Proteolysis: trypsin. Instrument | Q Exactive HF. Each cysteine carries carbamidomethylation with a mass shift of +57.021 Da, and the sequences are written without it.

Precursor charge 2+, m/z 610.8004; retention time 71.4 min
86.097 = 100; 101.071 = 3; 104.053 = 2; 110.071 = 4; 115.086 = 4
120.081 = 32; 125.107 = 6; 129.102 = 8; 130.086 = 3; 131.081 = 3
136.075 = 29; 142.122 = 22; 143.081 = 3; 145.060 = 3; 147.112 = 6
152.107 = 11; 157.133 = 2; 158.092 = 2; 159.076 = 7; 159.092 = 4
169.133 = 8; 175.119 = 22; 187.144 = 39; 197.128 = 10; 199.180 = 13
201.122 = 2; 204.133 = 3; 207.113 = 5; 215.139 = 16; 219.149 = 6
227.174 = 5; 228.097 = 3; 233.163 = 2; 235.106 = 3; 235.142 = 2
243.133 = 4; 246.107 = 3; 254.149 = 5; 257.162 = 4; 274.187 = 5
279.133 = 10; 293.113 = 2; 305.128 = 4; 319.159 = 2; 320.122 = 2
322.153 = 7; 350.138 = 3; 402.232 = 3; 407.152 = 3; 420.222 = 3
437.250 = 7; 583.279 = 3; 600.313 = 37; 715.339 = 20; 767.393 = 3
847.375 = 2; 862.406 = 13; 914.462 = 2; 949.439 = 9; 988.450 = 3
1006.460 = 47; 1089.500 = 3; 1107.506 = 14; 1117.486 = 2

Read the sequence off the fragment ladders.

The precursor sits at m/z 610.8004 with charge 2+, so the neutral mass is 1219.586 Da.

From a start of water plus a proton (19.018), the y ions read from the C-terminal end:
y1 175.119: +156.101 = R
y2 274.187: +99.068 = V
y3 437.250: +163.063 = Y
y4 600.313: +163.063 = Y
y5 715.339: +115.026 = D
y6 862.406: +147.067 = F
y7 949.439: +87.033 = S
y8 1006.460: +57.021 = G
y9 1107.506: +101.046 = T
The whole peptide (MH+) lies 113.09 above the last y ion, matching L/I

Record: peptide LTGSFDYYVR, matched; mass 1219.587 Da, calculated. The masses do not tell L from I, so that choice is not read from the ladders.

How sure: firm, 99%
Assigned peaks:
175.119,y1
274.187,y2
437.250,y3
600.313,y4
715.339,y5
862.406,y6
949.439,y7
1006.460,y8
1107.506,y9
215.139,b2
158.092,y1-17
257.162,y2-17
420.222,y3-17
988.450,y8-18
1089.500,y9-18
197.128,b2-18
254.149,b3-18
187.144,a2
131.081,internal TG-28
145.060,internal GS
159.076,internal TG
207.113,internal SF-28
228.097,internal TGS-18
235.106,internal SF
246.107,internal TGS
407.152,internal GSFD
86.097,immonium L/I
120.081,immonium F
136.075,immonium Y